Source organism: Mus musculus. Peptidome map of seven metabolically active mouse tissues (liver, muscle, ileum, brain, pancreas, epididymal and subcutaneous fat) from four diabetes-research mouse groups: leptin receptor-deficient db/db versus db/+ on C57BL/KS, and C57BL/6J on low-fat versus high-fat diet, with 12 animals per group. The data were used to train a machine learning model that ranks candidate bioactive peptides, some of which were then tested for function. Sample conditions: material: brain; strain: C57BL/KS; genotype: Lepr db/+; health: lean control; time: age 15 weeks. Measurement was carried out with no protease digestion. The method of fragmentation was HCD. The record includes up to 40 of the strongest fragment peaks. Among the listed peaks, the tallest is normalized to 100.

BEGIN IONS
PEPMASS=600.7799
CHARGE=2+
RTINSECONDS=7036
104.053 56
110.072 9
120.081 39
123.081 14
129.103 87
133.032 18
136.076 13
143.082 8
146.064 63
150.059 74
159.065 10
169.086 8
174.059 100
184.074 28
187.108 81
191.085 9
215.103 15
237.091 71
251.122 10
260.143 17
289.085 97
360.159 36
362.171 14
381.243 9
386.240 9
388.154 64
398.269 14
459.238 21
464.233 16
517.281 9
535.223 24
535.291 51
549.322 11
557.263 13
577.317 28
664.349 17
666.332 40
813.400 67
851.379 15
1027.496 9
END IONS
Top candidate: [Acetyl]-MDVFMKGLSM - very strong, 99%
Modifications: acetylation on the N-terminus
Molecular formula: C52H85N11O15S3
Mass error: +5.3 ppm
Intensity explained: 75%
Bonds covered: 8 of 9
Protein: Beta-synuclein (Sncb, Q91ZZ3)
Residues: 1-10
Precursor neutral mass: 1199.545 Da
Annotated peaks: 104.053 [Imm-M], 120.081 [Imm-F], 146.064 [a1], 150.059 [y1], 174.059 [b1], 187.108 [DV-CO internal], 215.103 [DV internal], 237.091 [y2], 260.143 [MK internal], 289.085 [b2], 360.159 [a3], 362.171 [DVF internal], 386.240 [KGLS internal], 388.154 [b3], 464.233 [FMKG internal], 517.281 [y5-H2O], 535.223 [b4], 535.291 [y5], 666.332 [y6], 813.400 [y7], 851.379 [b7], 1027.496 [y9]